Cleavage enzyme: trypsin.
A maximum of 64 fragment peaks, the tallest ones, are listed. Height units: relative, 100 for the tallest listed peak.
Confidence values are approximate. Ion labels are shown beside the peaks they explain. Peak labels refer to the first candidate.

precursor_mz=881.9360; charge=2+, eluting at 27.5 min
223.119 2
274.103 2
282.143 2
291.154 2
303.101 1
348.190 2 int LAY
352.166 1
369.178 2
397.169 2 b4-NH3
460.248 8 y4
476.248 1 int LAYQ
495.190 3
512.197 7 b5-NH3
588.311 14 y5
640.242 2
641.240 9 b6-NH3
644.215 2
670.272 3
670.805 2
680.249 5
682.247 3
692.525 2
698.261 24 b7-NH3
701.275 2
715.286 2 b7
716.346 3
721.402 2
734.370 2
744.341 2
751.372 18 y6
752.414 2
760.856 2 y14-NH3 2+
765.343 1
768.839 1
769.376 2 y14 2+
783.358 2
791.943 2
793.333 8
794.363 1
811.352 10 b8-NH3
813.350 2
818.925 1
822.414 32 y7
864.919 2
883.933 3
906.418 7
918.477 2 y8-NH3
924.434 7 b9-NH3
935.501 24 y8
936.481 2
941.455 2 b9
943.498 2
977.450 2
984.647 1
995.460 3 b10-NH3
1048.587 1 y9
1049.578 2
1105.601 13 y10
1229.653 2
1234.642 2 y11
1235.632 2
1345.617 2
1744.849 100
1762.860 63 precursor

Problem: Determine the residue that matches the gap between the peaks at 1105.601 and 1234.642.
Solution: Gap of 129.041 observed, consistent with residue mass 129.043 for glutamate (E).

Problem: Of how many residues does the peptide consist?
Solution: Its length is 16 residues.

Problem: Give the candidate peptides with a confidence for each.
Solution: QPTSDEGLLAYQGLDR [high]